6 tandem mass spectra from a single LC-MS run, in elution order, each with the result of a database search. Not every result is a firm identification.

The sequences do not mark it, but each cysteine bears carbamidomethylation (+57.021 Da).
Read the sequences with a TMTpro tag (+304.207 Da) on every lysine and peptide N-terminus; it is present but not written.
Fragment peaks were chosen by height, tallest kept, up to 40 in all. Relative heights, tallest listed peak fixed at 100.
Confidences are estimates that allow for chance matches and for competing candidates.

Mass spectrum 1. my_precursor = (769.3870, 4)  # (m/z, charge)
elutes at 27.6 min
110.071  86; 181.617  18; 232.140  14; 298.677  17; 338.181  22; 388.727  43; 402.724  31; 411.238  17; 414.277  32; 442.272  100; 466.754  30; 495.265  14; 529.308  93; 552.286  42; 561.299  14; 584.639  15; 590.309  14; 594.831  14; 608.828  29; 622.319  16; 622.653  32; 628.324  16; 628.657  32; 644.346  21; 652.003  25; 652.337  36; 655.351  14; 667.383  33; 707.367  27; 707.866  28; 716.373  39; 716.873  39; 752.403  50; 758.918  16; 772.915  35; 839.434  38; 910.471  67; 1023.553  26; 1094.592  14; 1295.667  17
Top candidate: HPGAHQGNLASGLHSNAIASPGS(ph)PSLGR [99%]
Assignments:
110.071  86 H immonium; 181.617  18 unassigned; 232.140  14 y2; 298.677  17 b3++; 338.181  22 int LHS; 388.727  43 unassigned; 402.724  31 b5++; 411.238  17 unassigned; 414.277  32 a1; 442.272  100 b1; 466.754  30 b6++; 495.265  14 b7++; 529.308  93 y5; 552.286  42 b8++; 561.299  14 b14+++; 584.639  15 unassigned; 590.309  14 b15+++; 594.831  14 unassigned; 608.828  29 b9++; 622.319  16 unassigned; 622.653  32 unassigned; 628.324  16 b16+++; 628.657  32 b16+++ iso1; 644.346  21 b10++; 652.003  25 b17+++; 652.337  36 b17+++ iso1; 655.351  14 y7-H3PO4; 667.383  33 b4; 707.367  27 b12-H2O++; 707.866  28 b12-NH3++; 716.373  39 b12++; 716.873  39 y15-H3PO4++; 752.403  50 y8-H3PO4; 758.918  16 unassigned; 772.915  35 b13++; 839.434  38 y9-H3PO4; 910.471  67 y10-H3PO4; 1023.553  26 y11-H3PO4; 1094.592  14 y12-H3PO4; 1295.667  17 y14-H3PO4

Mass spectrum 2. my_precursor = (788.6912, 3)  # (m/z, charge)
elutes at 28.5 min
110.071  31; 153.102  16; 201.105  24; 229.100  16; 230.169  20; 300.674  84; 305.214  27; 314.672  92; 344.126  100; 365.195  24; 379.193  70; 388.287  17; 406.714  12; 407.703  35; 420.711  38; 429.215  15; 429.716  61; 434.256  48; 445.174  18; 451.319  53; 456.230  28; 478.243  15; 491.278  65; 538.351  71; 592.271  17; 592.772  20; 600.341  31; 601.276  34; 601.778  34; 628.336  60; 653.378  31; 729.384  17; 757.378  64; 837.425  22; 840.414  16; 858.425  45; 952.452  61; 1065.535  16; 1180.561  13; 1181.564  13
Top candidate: EGHETPMDIDS(ph)DDSK [99%]
Assignments:
110.071  31 H immonium; 153.102  16 unassigned; 201.105  24 int PM-CO; 229.100  16 int PM; 230.169  20 unassigned; 300.674  84 unassigned; 305.214  27 tag ion; 314.672  92 b3++; 344.126  100 int PMD; 365.195  24 unassigned; 379.193  70 b4++; 388.287  17 unassigned; 406.714  12 unassigned; 407.703  35 unassigned; 420.711  38 b5-H2O++; 429.215  15 unassigned; 429.716  61 b5++; 434.256  48 b1; 445.174  18 int TPMD; 451.319  53 y1; 456.230  28 unassigned; 478.243  15 b6++; 491.278  65 b2; 538.351  71 y2; 592.271  17 b8-H2O++; 592.772  20 b8-H2O++ iso1; 600.341  31 a3; 601.276  34 b8++; 601.778  34 b8++ iso1; 628.336  60 b3; 653.378  31 y3; 729.384  17 a4; 757.378  64 b4; 837.425  22 y5-H3PO4; 840.414  16 b5-H2O; 858.425  45 b5; 952.452  61 y6-H3PO4; 1065.535  16 y7-H3PO4; 1180.561  13 y8-H3PO4; 1181.564  13 y8-H3PO4 iso1

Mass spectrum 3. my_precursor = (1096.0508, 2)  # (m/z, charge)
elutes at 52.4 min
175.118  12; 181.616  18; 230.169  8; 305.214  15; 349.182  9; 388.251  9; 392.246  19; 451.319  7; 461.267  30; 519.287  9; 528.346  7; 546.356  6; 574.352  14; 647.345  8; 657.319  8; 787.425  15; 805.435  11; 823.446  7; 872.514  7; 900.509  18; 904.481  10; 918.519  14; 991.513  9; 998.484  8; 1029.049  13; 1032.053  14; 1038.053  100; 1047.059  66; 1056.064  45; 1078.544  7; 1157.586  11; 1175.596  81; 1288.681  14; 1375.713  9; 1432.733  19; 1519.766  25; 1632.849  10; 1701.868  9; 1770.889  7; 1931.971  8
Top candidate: SS(ph)ISGSLPSSGSLQAVSSR [98%]
Assignments:
175.118  12 y1; 181.616  18 unassigned; 230.169  8 unassigned; 305.214  15 tag ion; 349.182  9 y3; 388.251  9 unassigned; 392.246  19 b1; 451.319  7 unassigned; 461.267  30 b2-H3PO4; 519.287  9 y5; 528.346  7 unassigned; 546.356  6 unassigned; 574.352  14 b3-H3PO4; 647.345  8 y6; 657.319  8 unassigned; 787.425  15 unassigned; 805.435  11 b6-H3PO4; 823.446  7 unassigned; 872.514  7 unassigned; 900.509  18 unassigned; 904.481  10 y9; 918.519  14 b7-H3PO4; 991.513  9 y10; 998.484  8 b7-H2O; 1029.049  13 unassigned; 1032.053  14 unassigned; 1038.053  100 unassigned; 1047.059  66 p-H3PO4++; 1056.064  45 unassigned; 1078.544  7 y11; 1157.586  11 y12-H2O; 1175.596  81 y12; 1288.681  14 y13; 1375.713  9 y14; 1432.733  19 y15; 1519.766  25 y16; 1632.849  10 y17; 1701.868  9 y18-H3PO4; 1770.889  7 unassigned; 1931.971  8 unassigned

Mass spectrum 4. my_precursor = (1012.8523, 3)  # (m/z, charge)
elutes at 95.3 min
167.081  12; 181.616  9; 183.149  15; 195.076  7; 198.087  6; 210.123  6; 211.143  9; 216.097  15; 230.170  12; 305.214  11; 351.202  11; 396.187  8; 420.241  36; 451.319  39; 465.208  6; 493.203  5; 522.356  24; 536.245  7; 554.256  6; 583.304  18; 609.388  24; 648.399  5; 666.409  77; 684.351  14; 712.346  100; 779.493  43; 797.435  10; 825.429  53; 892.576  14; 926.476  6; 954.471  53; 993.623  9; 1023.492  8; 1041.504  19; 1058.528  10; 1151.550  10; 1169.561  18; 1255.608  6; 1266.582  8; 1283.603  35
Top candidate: DYEIESQNPLAS(ph)PTNTLLGSAK [90%]; DYEIESQNPLASPT(ph)NTLLGSAK [10%]
Too few site-determining ions to place the modification firmly.
Assignments (first sequence):
167.081  12 unassigned; 181.616  9 unassigned; 183.149  15 int PL-CO; 195.076  7 unassigned; 198.087  6 int SQ-H2O; 210.123  6 unassigned; 211.143  9 int PL; 216.097  15 int SQ; 230.170  12 unassigned; 305.214  11 tag ion; 351.202  11 unassigned; 396.187  8 unassigned; 420.241  36 b1; 451.319  39 y1; 465.208  6 unassigned; 493.203  5 unassigned; 522.356  24 y2; 536.245  7 unassigned; 554.256  6 unassigned; 583.304  18 b2; 609.388  24 y3; 648.399  5 y4-H2O; 666.409  77 y4; 684.351  14 a3; 712.346  100 b3; 779.493  43 y5; 797.435  10 a4; 825.429  53 b4; 892.576  14 y6; 926.476  6 a5; 954.471  53 b5; 993.623  9 y7; 1023.492  8 b6-H2O; 1041.504  19 b6; 1058.528  10 unassigned; 1151.550  10 b7-H2O; 1169.561  18 b7; 1255.608  6 a8; 1266.582  8 b8-NH3; 1283.603  35 b8

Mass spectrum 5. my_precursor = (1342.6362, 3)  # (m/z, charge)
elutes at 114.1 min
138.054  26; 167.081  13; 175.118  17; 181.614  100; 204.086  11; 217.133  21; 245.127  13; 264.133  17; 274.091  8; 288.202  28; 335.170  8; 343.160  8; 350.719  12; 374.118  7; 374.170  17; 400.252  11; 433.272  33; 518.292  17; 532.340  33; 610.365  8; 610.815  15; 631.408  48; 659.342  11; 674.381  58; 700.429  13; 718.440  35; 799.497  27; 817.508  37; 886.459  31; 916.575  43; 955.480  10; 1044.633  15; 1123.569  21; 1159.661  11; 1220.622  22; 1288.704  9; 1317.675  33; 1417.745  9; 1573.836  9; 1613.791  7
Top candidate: QVVSVVQDEEVGLPFEASPES(ph)PPPAS(ph)PDGVTEIR [65%]; QVVSVVQDEEVGLPFEAS(ph)PESPPPAS(ph)PDGVTEIR [30%]
Too few site-determining ions to place the modification firmly.
Assignments (first sequence):
138.054  26 unassigned; 167.081  13 unassigned; 175.118  17 y1; 181.614  100 unassigned; 204.086  11 unassigned; 217.133  21 int PF-CO; 245.127  13 int PF; 264.133  17 unassigned; 274.091  8 unassigned; 288.202  28 y2; 335.170  8 unassigned; 343.160  8 int VQD; 350.719  12 unassigned; 374.118  7 int DEE; 374.170  17 int PFE; 400.252  11 unassigned; 433.272  33 b1; 518.292  17 y4; 532.340  33 b2; 610.365  8 unassigned; 610.815  15 y12-H3PO4++; 631.408  48 b3; 659.342  11 y13-H3PO4++; 674.381  58 y6; 700.429  13 b4-H2O; 718.440  35 b4; 799.497  27 b5-H2O; 817.508  37 b5; 886.459  31 y8; 916.575  43 b6; 955.480  10 y9-H3PO4; 1044.633  15 b7; 1123.569  21 y11-H3PO4; 1159.661  11 b8; 1220.622  22 y12-H3PO4; 1288.704  9 b9; 1317.675  33 y13-H3PO4; 1417.745  9 b10; 1573.836  9 b12; 1613.791  7 unassigned

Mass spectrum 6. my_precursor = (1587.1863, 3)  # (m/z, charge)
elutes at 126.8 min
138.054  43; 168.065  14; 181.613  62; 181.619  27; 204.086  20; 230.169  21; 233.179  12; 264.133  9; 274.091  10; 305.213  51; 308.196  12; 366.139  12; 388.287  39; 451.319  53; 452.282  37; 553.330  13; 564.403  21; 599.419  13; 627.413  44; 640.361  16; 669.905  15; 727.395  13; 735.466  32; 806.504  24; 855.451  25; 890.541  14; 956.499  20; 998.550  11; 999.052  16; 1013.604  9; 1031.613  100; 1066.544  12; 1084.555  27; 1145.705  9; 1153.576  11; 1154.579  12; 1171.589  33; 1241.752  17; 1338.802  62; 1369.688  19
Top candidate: FTSSQTQSPTPPKPPS(ph)PSFELGLSSFPPLPGAAGNLK [50%]; FTSSQTQSPTPPKPPSPSFELGLS(ph)SFPPLPGAAGNLK [15%]; FTSSQTQSPTPPKPPSPS(ph)FELGLSSFPPLPGAAGNLK [15%]; FTSSQTQSPTPPKPPSPSFELGLSS(ph)FPPLPGAAGNLK [10%]
Too few site-determining ions to place the modification firmly.
Assignments (first sequence):
138.054  43 unassigned; 168.065  14 unassigned; 181.613  62 unassigned; 181.619  27 unassigned; 204.086  20 unassigned; 230.169  21 unassigned; 233.179  12 unassigned; 264.133  9 unassigned; 274.091  10 unassigned; 305.213  51 tag ion; 308.196  12 int PPL; 366.139  12 unassigned; 388.287  39 unassigned; 451.319  53 y1; 452.282  37 b1; 553.330  13 b2; 564.403  21 y2; 599.419  13 unassigned; 627.413  44 int PPK; 640.361  16 b3; 669.905  15 y11++; 727.395  13 b4; 735.466  32 y4; 806.504  24 y5; 855.451  25 b5; 890.541  14 unassigned; 956.499  20 b6; 998.550  11 b13++; 999.052  16 b13++ iso1; 1013.604  9 unassigned; 1031.613  100 y8; 1066.544  12 b7-H2O; 1084.555  27 b7; 1145.705  9 unassigned; 1153.576  11 b8-H2O; 1154.579  12 b8-H2O iso1; 1171.589  33 b8; 1241.752  17 y10; 1338.802  62 y11; 1369.688  19 b10

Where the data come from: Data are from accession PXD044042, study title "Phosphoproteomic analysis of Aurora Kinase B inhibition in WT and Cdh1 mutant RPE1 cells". The sample derives from Homo sapiens. Conditions of this sample: strain: RPE1; material: cells; tmt mix: wild type and Cdh1 mutant, barasertib and untreated. The enzyme used for digestion was trypsin. Fragment spectra were generated by HCD and measured on Orbitrap Eclipse.